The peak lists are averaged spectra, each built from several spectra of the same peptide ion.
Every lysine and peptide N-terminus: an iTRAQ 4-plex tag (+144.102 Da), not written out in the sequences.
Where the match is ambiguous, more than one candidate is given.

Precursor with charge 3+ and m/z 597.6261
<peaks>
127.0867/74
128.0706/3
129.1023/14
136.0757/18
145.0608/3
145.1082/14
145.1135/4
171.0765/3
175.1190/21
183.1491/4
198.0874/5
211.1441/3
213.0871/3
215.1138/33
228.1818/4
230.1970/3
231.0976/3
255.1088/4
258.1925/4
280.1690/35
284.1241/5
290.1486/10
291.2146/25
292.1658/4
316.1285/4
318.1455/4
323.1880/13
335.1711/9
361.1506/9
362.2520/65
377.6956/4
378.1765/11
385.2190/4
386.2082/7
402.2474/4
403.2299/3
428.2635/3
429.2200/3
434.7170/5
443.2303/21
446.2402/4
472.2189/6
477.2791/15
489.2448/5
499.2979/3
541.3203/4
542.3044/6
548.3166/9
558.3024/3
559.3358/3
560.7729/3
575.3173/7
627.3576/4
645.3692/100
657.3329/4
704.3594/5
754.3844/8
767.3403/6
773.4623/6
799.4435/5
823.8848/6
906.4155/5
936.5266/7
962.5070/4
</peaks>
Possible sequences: {"LSTEESDNPDLRDR": "99%"}
PTMs: only the fixed ones
Chemical formula: C69[13C]3H119N22[15N]O30
Intensity explained: 31%
Annotated peaks:
145.1082,intact tag
175.1190,y1
215.1138,y3-NH3^2+
230.1970,a1
258.1925,b1
280.1690,y4^2+
290.1486,y2
377.6956,y6-NH3^2+
385.2190,int DLR
386.2082,y6^2+
428.2635,b3-H2O
429.2200,y3-NH3
434.7170,y7-NH3^2+
443.2303,y7^2+
446.2402,y3
541.3203,y4-H2O
542.3044,y4-NH3
559.3358,y4
575.3173,b4
657.3329,y5-NH3
704.3594,b5
754.3844,y6-NH3
767.3403,y13^2+
906.4155,b7

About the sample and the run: Sampled organism(s): Plasmodium falciparum. Fragmented by HCD.